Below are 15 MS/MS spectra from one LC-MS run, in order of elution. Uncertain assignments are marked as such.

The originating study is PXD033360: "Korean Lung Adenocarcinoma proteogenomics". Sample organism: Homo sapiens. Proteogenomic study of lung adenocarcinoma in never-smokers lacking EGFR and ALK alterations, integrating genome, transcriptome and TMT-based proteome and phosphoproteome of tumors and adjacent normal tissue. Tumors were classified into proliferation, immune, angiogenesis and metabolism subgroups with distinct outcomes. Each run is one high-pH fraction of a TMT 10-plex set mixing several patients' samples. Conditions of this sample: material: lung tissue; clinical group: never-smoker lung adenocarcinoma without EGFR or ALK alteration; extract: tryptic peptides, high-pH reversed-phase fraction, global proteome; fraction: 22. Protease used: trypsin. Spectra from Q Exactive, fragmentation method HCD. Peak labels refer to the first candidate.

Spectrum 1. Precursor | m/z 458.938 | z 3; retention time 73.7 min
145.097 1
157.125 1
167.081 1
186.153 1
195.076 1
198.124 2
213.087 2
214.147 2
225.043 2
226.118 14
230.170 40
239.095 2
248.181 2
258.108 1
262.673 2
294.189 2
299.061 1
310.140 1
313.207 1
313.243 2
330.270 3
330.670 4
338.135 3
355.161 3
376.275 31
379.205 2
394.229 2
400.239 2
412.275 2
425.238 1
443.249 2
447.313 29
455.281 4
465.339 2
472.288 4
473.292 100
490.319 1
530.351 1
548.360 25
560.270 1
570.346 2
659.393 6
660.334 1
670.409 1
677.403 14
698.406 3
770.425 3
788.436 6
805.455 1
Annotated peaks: 376.275 is y1 +K(tmt); 447.313 is y2 +A; 548.360 is y3 +T; 677.403 is y4 +E; 805.455 is y5 +Q; 473.292 is b2 +K(tmt)D; 570.346 is b3 +P; 698.406 is b4 +Q; 530.351 is y3-H2O; 659.393 is y4-H2O; 788.436 is y5-NH3; 394.229 is y5-H2O^2; 443.249 is y6-NH3^2; 455.281 is b2-H2O; 330.270 is a1; 670.409 is a4; 198.124 is PQ-CO internal; 213.087 is DP internal; 226.118 is PQ internal; 258.108 is QE internal; 355.161 is PQE internal; 230.170 is cleaved tag
Proposed peptide: K(tmt)DPQETAK(tmt), 60%; alternatively (tmt)-KDPQETAK(tmt), 30%

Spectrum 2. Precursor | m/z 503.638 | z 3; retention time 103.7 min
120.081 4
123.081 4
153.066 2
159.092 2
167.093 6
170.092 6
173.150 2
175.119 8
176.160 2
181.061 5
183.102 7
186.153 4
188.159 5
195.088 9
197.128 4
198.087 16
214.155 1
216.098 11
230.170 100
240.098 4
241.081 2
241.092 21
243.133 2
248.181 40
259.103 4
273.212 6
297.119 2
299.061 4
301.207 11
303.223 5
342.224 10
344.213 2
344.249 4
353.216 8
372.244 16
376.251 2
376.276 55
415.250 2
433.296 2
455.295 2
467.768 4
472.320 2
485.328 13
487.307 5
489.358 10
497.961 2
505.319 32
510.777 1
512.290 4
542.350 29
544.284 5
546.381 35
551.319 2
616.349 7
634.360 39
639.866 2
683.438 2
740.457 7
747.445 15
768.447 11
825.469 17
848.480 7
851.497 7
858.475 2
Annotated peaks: 376.276 is y1 +K(tmt); 489.358 is y2 +I; 546.381 is y3 +G; 683.438 is y4 +H; 342.224 is y4^2; 740.457 is y5 +G; 512.290 is y8^2 +GPE; 301.207 is b1 +(tmt)-A; 372.244 is b2 +A; 485.328 is b3 +L; 542.350 is b4 +G; 768.447 is b6 +PE; 825.469 is b7 +G; 851.497 is y6-H2O; 273.212 is a1; 344.249 is a2; 230.170 is cleaved tag
Proposed peptide: (tmt)-AALGPEGHGIK(tmt) as its M+1 isotope, 99%

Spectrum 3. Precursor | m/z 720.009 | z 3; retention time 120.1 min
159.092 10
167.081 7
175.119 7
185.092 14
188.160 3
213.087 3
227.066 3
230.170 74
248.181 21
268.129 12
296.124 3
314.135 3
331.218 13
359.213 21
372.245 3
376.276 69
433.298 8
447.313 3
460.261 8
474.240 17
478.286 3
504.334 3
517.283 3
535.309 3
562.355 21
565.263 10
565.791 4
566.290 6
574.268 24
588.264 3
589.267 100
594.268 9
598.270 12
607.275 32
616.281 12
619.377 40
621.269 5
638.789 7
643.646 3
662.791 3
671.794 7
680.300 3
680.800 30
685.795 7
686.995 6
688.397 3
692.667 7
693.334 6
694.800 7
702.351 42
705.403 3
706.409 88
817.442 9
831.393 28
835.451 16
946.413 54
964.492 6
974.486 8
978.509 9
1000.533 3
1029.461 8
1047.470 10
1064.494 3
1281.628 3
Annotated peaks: 376.276 is y1 +K(tmt); 562.355 is y2 +W; 619.377 is y3 +G; 706.409 is y4 +S; 835.451 is y5 +E; 964.492 is y6 +E; 359.213 is b1 +(tmt)-E; 474.240 is b2 +D; 589.267 is b3 +D; 702.351 is b4 +I; 831.393 is b5 +E; 946.413 is b6 +D; 1047.470 is b7 +T; 688.397 is y4-H2O; 817.442 is y5-H2O; 1029.461 is b7-H2O; 331.218 is a1; 159.092 is W immonium; 230.170 is cleaved tag
Proposed peptide: (tmt)-EDDIEDTM(ox)EESGWK(tmt), 90%

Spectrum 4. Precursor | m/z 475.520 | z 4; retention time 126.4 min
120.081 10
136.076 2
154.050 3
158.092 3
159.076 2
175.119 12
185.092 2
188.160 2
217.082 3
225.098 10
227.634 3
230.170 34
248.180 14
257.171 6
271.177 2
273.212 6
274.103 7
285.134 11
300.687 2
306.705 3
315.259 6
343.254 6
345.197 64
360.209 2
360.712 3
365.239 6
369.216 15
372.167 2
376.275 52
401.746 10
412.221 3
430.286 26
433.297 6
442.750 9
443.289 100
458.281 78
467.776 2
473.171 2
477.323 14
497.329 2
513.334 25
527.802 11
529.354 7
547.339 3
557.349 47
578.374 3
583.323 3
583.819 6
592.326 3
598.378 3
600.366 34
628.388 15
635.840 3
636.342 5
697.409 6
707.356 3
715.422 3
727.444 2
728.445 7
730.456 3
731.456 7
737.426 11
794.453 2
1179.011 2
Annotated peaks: 376.275 is y1 +K(tmt); 513.334 is y2 +H; 257.171 is y2^2; 600.366 is y3 +S; 300.687 is y3^2; 737.426 is y4 +H; 369.216 is y4^2; 442.750 is y5^2 +F; 527.802 is y7^2 +GL; 592.326 is y8^2 +E; 635.840 is y9^2 +S; 345.197 is b1 +(tmt)-D; 458.281 is b2 +L; 557.349 is b3 +V; 628.388 is b4 +A; 715.422 is b5 +S; 360.209 is y4-H2O^2; 583.323 is y8-H2O^2; 697.409 is b5-H2O; 430.286 is a2; 529.354 is a3; 159.076 is AS internal; 217.082 is SE internal; 225.098 is HS internal; 274.103 is SEG internal; 285.134 is FH internal; 372.167 is FHS internal; 120.081 is F immonium; 230.170 is cleaved tag; 360.712 is y4-H2O^2 13C; 583.819 is y8-H2O^2 13C; 636.342 is y9^2 13C
Proposed peptide: (tmt)-DLVASEGLFHSHK(tmt) as its M+1 isotope, 99%

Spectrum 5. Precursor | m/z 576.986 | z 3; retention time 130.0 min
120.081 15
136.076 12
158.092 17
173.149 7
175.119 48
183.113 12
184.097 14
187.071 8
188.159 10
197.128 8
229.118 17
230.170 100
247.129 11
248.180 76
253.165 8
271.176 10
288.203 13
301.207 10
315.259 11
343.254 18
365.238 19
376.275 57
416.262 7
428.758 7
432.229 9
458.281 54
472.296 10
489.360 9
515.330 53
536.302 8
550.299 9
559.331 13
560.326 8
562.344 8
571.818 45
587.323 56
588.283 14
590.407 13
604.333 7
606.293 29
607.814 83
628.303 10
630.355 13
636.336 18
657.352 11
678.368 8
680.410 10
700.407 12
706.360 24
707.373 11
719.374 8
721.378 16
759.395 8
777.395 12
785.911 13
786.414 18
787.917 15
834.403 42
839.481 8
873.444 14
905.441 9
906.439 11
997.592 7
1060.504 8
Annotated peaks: 175.119 is y1 +R; 288.203 is y2 +L; 416.262 is y3 +Q; 515.330 is y4 +V; 630.355 is y5 +D; 759.395 is y6 +E; 873.444 is y7 +N; 571.818 is y9^2 +LR; 636.336 is y10^2 +E; 343.254 is b1 +(tmt)-I; 458.281 is b2 +D; 587.323 is b3 +E; 700.407 is b4 +L; 428.758 is b5^2 +R; 550.299 is b7^2 +NE; 607.814 is b8^2 +D; 657.352 is b9^2 +V; 721.378 is b10^2 +Q; 158.092 is y1-NH3; 271.176 is y2-NH3; 839.481 is b5-NH3; 315.259 is a1; 559.331 is a3; 230.170 is cleaved tag
Proposed peptide: (tmt)-IDELRNEDVQLR, 99%

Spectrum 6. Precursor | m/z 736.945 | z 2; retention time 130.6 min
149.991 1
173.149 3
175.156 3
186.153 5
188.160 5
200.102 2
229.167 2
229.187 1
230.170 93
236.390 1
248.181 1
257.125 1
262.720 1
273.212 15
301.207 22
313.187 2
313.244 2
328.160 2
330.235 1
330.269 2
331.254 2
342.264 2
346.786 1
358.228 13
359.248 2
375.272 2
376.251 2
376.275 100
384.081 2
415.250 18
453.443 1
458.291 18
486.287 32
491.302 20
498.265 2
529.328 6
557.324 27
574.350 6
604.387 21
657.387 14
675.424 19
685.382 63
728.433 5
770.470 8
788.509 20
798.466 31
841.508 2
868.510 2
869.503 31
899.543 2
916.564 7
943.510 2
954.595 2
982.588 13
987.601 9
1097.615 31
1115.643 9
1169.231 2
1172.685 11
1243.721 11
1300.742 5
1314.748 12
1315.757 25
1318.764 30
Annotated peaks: 376.275 is y1 +K(tmt); 491.302 is y2 +D; 604.387 is y3 +L; 675.424 is y4 +A; 788.509 is y5 +L; 916.564 is y6 +Q; 987.601 is y7 +A; 1172.685 is y10 +GGA; 301.207 is b1 +(tmt)-A; 358.228 is b2 +G; 415.250 is b3 +G; 486.287 is b4 +A; 557.324 is b5 +A; 685.382 is b6 +Q; 798.466 is b7 +L; 869.503 is b8 +A; 982.588 is b9 +L; 1097.615 is b10 +D; 359.248 is y1-NH3; 899.543 is y6-NH3; 273.212 is a1; 330.235 is a2; 458.291 is a4; 529.328 is a5; 657.387 is a6; 770.470 is a7; 841.508 is a8; 954.595 is a9; 728.433 is p-NH3^2; 200.102 is AQ internal; 257.125 is GGAA internal; 313.187 is AQL internal; 328.160 is GAAQ internal; 230.170 is cleaved tag
Proposed peptide: (tmt)-AGGAAQLALDK(tmt), 99%

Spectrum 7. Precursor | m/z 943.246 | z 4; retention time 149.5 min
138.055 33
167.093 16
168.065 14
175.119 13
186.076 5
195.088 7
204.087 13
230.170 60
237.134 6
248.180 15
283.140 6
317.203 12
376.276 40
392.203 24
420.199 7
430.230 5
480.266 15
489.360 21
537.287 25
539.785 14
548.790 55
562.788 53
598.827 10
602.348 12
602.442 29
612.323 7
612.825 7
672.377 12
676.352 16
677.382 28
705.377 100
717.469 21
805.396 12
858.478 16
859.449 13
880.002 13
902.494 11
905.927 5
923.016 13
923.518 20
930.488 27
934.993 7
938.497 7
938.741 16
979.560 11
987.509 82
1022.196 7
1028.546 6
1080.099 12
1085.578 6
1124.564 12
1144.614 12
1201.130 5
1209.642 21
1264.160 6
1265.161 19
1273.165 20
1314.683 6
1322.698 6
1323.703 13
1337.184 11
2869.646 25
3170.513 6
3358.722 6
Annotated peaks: 376.276 is y1 +K(tmt); 489.360 is y2 +L; 602.442 is y3 +I; 717.469 is y4 +D; 602.348 is y8^2; 923.016 is y14^2; 979.560 is y15^2 +L; 1080.099 is y17^2 +SN; 1144.614 is y18^2 +E; 1273.165 is y20^2 +QE; 1322.698 is y21^2 +V; 317.203 is b1 +(tmt)-S; 480.266 is b2 +Y; 537.287 is b3 +G; 705.377 is b5 +PA; 859.449 is b7 +PG; 930.488 is b8 +A; 987.509 is b9 +G; 1124.564 is b10 +H; 562.788 is b10^2; 612.323 is b11^2 +V; 676.352 is b12^2 +Q; 805.396 is b14^2 +EE; 905.927 is b16^2 +SN; 1264.160 is y20-H2O^2; 677.382 is a5; 902.494 is a8; 938.497 is p-NH3^4; 167.093 is GH-CO internal; 195.088 is GH internal; 237.134 is HV internal; 283.140 is PGAG internal; 420.199 is PGAGH internal; 230.170 is cleaved tag; 612.825 is b11^2 13C; 923.518 is y14^2 13C; 938.741 is p-NH3^4 13C
Proposed peptide: (tmt)-SYGPAPGAGHVQEESNLSLQALESRQDDILK(tmt) as its M+2 isotope, 99%

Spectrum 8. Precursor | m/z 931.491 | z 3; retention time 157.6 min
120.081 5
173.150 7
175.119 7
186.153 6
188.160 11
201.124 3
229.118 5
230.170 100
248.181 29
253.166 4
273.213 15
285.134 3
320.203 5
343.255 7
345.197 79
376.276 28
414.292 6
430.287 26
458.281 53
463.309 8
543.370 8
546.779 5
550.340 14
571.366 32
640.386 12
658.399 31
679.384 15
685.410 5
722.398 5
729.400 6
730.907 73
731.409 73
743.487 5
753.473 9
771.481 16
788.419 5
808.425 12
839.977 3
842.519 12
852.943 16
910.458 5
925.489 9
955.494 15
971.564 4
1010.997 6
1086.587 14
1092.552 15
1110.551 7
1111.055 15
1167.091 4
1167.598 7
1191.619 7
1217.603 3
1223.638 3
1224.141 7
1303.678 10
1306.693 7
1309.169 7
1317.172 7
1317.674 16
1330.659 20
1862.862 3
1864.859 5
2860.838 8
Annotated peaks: 376.276 is y1 +K(tmt); 463.309 is y2 +S; 550.340 is y3 +S; 679.384 is y4 +E; 808.425 is y5 +E; 955.494 is y6 +F; 1092.552 is y7 +H; 546.779 is y7^2; 1191.619 is y8 +V; 730.907 is y10^2 +LR; 788.419 is y11^2 +D; 852.943 is y12^2 +E; 910.458 is y13^2 +D; 1110.551 is y17^2; 1167.091 is y18^2 +I; 1223.638 is y19^2 +I; 345.197 is b1 +(tmt)-D; 458.281 is b2 +I; 571.366 is b3 +I; 658.399 is b4 +S; 771.481 is b5 +I; 842.519 is b6 +A; 971.564 is b7 +E; 1086.587 is b8 +D; 1330.659 is b10 +ED; 722.398 is y10-NH3^2; 640.386 is b4-H2O; 753.473 is b5-H2O; 430.287 is a2; 543.370 is a3; 743.487 is a5; 201.124 is IS internal; 229.118 is DL internal; 285.134 is HF internal; 120.081 is F immonium; 230.170 is cleaved tag; 731.409 is y10^2 13C; 1111.055 is y17^2 13C; 1167.598 is y18^2 13C; 1224.141 is y19^2 13C
Proposed peptide: (tmt)-DIISIAEDEDLRVHFEESSK(tmt) as its M+2 isotope, 99%

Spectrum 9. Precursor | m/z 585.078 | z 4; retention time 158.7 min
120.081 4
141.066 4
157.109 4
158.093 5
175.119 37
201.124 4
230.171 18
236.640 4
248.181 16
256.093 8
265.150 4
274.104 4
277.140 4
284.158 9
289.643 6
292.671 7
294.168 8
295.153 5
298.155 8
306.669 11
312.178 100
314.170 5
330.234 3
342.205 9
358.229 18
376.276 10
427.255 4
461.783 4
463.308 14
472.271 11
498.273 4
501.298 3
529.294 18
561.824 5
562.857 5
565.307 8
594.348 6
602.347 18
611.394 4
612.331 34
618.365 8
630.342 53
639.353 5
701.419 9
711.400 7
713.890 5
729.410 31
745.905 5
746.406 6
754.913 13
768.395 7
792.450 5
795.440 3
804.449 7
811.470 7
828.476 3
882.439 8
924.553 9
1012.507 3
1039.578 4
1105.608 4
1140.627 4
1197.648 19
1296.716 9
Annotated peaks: 175.119 is y1 +R; 312.178 is y2 +H; 461.783 is y7^2; 561.824 is y9^2 +AE; 618.365 is y10^2 +I; 754.913 is y13^2 +GTD; 804.449 is y14^2 +V; 358.229 is b1 +(tmt)-Q; 472.271 is b2 +N; 529.294 is b3 +G; 630.342 is b4 +T; 729.410 is b5 +V; 828.476 is b6 +V; 157.109 is y1-H2O; 158.093 is y1-NH3; 294.168 is y2-H2O; 295.153 is y2-NH3; 792.450 is y6-NH3; 1105.608 is y9-NH3; 745.905 is y13-H2O^2; 746.406 is y13-NH3^2; 795.440 is y14-H2O^2; 612.331 is b4-H2O; 711.400 is b5-H2O; 330.234 is a1; 501.298 is a3; 602.347 is a4; 701.419 is a5; 201.124 is TV internal; 256.093 is GTD-H2O internal; 274.104 is GTD internal; 314.170 is IAE internal; 427.255 is IAEL internal; 230.171 is cleaved tag
Proposed peptide: (tmt)-QNGTVVGTDIAELLLRDHR as its M+1 isotope, 99%

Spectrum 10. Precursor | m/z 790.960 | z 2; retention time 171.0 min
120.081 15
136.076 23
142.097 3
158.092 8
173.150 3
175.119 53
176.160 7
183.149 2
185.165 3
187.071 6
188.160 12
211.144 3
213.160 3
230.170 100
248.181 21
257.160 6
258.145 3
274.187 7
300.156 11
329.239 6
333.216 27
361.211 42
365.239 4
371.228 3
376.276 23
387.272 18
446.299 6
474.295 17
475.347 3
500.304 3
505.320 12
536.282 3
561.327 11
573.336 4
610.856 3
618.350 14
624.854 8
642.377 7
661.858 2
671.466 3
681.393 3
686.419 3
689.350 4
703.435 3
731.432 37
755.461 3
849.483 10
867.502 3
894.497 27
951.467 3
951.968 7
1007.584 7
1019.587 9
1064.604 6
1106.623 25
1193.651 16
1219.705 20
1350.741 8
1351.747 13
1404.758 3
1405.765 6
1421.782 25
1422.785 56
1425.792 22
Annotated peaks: 175.119 is y1 +R; 274.187 is y2 +V; 387.272 is y3 +L; 573.336 is y5 +GE; 686.419 is y6 +L; 849.483 is y7 +Y; 1019.587 is y9 +GL; 1106.623 is y10 +S; 1219.705 is y11 +I; 361.211 is b1 +(tmt)-M; 474.295 is b2 +I; 561.327 is b3 +S; 618.350 is b4 +G; 731.432 is b5 +L; 894.497 is b6 +Y; 1007.584 is b7 +L; 1064.604 is b8 +G; 1193.651 is b9 +E; 158.092 is y1-NH3; 257.160 is y2-NH3; 333.216 is a1; 446.299 is a2; 703.435 is a5; 185.165 is LV-CO internal; 187.071 is GE internal; 213.160 is LV internal; 258.145 is ISG internal; 300.156 is LGE internal; 371.228 is ISGL internal; 136.076 is Y immonium; 230.170 is cleaved tag
Proposed peptide: (tmt)-MISGLYLGELVR as its M+1 isotope, 99%

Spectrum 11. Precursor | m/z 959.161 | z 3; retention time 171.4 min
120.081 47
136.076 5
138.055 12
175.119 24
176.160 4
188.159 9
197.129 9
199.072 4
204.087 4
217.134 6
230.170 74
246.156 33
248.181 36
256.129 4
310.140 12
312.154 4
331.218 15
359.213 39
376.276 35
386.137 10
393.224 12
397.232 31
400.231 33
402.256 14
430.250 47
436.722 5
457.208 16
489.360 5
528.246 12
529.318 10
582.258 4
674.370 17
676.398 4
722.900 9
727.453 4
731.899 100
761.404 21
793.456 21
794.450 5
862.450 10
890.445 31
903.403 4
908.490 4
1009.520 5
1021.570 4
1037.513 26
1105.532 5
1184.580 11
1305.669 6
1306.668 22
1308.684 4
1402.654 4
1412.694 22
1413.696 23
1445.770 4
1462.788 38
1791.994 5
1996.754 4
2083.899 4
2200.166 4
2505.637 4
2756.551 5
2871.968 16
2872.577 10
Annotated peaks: 376.276 is y1 +K(tmt); 793.456 is y4 +TC(cam)R; 397.232 is y4^2; 908.490 is y5 +D; 1021.570 is y6 +L; 1462.788 is y11; 731.899 is y11^2; 359.213 is b1 +(tmt)-E; 430.250 is b2 +A; 674.370 is b4 +PF; 761.404 is b5 +S; 890.445 is b6 +E; 1037.513 is b7 +F; 1184.580 is b8 +F; 1412.694 is b10 +LD; 1445.770 is y11-NH3; 722.900 is y11-H2O^2; 331.218 is a1; 402.256 is a2; 862.450 is a6; 1009.520 is a7; 256.129 is PGT internal; 120.081 is F immonium; 230.170 is cleaved tag; 1413.696 is b10 13C
Proposed peptide: (tmt)-EAPFSEFFLDPGTSVLDTC(cam)RK(tmt) as its M+1 isotope, 99%

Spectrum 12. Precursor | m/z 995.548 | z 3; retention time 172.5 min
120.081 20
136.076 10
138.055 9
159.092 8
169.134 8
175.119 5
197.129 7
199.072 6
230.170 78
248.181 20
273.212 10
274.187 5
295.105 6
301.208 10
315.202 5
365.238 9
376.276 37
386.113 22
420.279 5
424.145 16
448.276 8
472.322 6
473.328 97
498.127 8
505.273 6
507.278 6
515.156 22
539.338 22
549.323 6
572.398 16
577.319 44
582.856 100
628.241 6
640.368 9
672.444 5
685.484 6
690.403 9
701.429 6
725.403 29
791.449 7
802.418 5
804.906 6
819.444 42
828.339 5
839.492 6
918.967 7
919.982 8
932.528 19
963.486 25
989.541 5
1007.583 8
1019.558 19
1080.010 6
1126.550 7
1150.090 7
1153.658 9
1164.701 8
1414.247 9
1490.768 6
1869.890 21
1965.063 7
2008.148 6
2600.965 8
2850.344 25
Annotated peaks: 376.276 is y1 +K(tmt); 473.328 is y2 +P; 572.398 is y3 +V; 685.484 is y4 +I; 1164.701 is y8; 582.856 is y8^2; 640.368 is y9^2 +N(deam); 1965.063 is y15; 301.208 is b1 +(tmt)-A; 448.276 is b2 +F; 577.319 is b3 +E; 690.403 is b4 +L; 819.444 is b5 +E; 932.528 is b6 +L; 1019.558 is b7 +S; 1490.768 is b11; 1150.090 is b18^2; 273.212 is a1; 420.279 is a2; 549.323 is a3; 791.449 is a5; 989.541 is p-NH3^3; 169.134 is VP-CO internal; 197.129 is VP internal; 120.081 is F immonium; 159.092 is W immonium; 230.170 is cleaved tag
Proposed peptide: (tmt)-AFELELSWVGELTN(deam)GRHEIVPK(tmt) as its M+1 isotope, 90%

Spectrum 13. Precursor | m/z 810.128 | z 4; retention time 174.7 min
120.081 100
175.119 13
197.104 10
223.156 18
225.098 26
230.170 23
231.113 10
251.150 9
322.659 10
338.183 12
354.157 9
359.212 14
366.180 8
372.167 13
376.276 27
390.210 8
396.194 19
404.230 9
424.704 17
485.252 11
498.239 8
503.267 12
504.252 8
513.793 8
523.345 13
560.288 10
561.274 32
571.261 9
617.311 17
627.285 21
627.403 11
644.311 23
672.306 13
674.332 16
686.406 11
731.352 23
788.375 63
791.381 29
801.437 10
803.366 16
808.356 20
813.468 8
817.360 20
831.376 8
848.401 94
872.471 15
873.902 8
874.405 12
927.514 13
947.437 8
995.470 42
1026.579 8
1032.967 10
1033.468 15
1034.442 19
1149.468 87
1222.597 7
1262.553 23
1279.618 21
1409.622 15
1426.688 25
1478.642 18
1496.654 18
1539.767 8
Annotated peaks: 175.119 is y1 +R; 390.210 is y3 +QS; 504.252 is y4 +N; 561.274 is y5 +G; 672.306 is y13^2; 359.212 is b1 +(tmt)-E; 503.267 is b3 +GS; 560.288 is b4 +G; 617.311 is b5 +G; 674.332 is b6 +G; 731.352 is b7 +G; 788.375 is b8 +G; 1034.442 is b10 +MD; 1149.468 is b11 +D; 1262.553 is b12 +I; 1409.622 is b13 +F; 1496.654 is b14 +S; 817.360 is b15^2 +H; 873.902 is b16^2 +I; 947.437 is b17^2 +F; 1032.967 is b20^2 +GGG; 644.311 is y6-CH4SO; 791.381 is y7-CH4SO; 848.401 is y8-CH4SO; 995.470 is y9-CH4SO; 1222.597 is y12-CH4SO; 1279.618 is y13-CH4SO; 1426.688 is y14-CH4SO; 1539.767 is y15-CH4SO; 485.252 is b3-H2O; 1478.642 is b14-H2O; 808.356 is b15-H2O^2; 197.104 is SH-CO internal; 223.156 is HI-CO internal; 225.098 is SH internal; 251.150 is HI internal; 338.183 is SHI internal; 354.157 is FSH-H2O internal; 372.167 is FSH internal; 120.081 is F immonium; 230.170 is cleaved tag; 874.405 is b16^2 13C; 1033.468 is b20^2 13C
Proposed peptide: (tmt)-EGSGGGGGMDDIFSHIFGGGLFGFM(ox)GNQSR as its M+1 isotope, 99%

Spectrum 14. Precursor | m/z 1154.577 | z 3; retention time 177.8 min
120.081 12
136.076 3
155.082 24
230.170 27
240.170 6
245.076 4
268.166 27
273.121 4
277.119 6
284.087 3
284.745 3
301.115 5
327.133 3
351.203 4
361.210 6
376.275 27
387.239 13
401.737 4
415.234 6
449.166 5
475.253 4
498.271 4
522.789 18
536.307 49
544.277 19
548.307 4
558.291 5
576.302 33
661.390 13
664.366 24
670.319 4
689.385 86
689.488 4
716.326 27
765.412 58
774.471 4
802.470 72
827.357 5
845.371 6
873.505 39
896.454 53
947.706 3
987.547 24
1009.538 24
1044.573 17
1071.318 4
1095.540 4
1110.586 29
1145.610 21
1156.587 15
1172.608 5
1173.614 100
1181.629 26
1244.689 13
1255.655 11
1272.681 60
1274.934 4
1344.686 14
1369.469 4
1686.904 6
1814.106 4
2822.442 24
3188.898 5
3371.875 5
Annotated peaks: 376.275 is y1 +K(tmt); 536.307 is y2 +C(cam); 664.366 is y3 +Q; 765.412 is y4 +T; 896.454 is y5 +M; 1009.538 is y6 +L; 1110.586 is y7 +T; 1181.629 is y8 +A; 1344.686 is y9 +Y; 361.210 is b1 +(tmt)-M; 475.253 is b2 +N; 576.302 is b3 +T; 689.385 is b4 +L; 802.470 is b5 +L; 873.505 is b6 +A; 987.547 is b7 +N; 1044.573 is b8 +G; 1173.614 is b9 +E; 1272.681 is b10 +V; 1686.904 is b14; 558.291 is b3-H2O; 1156.587 is b9-NH3; 1255.655 is b10-NH3; 548.307 is a3; 661.390 is a4; 774.471 is a5; 1244.689 is a10; 155.082 is PG internal; 245.076 is DE internal; 268.166 is PGL internal; 277.119 is FE internal; 301.115 is NGE internal; 415.234 is PGLF internal; 449.166 is FEGD internal; 544.277 is PGLFE internal; 120.081 is F immonium; 136.076 is Y immonium; 230.170 is cleaved tag
Proposed peptide: (tmt)-MNTLLANGEVPGLFEGDEYATLMTQC(cam)K(tmt) as its M+1 isotope, 99%

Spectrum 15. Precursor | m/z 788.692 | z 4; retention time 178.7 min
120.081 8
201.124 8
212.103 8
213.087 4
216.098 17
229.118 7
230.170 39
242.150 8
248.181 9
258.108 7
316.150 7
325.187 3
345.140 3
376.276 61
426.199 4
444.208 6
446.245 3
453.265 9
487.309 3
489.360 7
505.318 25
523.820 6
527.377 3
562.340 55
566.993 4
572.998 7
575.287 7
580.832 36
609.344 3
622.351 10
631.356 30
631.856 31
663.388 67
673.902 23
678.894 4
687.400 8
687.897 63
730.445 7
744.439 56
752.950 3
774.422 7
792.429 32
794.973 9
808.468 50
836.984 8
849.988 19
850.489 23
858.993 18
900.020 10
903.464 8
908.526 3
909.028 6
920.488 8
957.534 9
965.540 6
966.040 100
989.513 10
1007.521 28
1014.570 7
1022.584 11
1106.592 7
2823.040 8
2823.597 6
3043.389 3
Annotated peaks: 376.276 is y1 +K(tmt); 505.318 is y2 +E; 562.340 is y3 +G; 663.388 is y4 +T; 792.429 is y5 +E; 920.488 is y6 +Q; 1007.521 is y7 +S; 1106.592 is y8 +V; 446.245 is b2 +(tmt)-SE; 575.287 is b3 +E; 580.832 is b6^2 +IK(tmt)D; 631.356 is b7^2 +T; 687.897 is b8^2 +I; 744.439 is b9^2 +L; 808.468 is b10^2 +Q; 858.993 is b11^2 +T; 908.526 is b12^2 +V; 966.040 is b13^2 +D; 1022.584 is b14^2 +L; 487.309 is y2-H2O; 774.422 is y5-H2O; 903.464 is y6-NH3; 989.513 is y7-H2O; 622.351 is b7-H2O^2; 678.894 is b8-H2O^2; 849.988 is b11-H2O^2; 900.020 is b12-NH3^2; 957.534 is b13-NH3^2; 201.124 is TV internal; 216.098 is SQ internal; 229.118 is DL internal; 242.150 is LQ internal; 258.108 is QE internal; 316.150 is TVD internal; 345.140 is SQE internal; 444.208 is QTVD internal; 230.170 is cleaved tag; 631.856 is b7^2 13C; 850.489 is b11-H2O^2 13C; 909.028 is b12^2 13C
Proposed peptide: (tmt)-SEEIK(tmt)DTILQTVDLVSQETGEK(tmt) as its M+2 isotope, 99%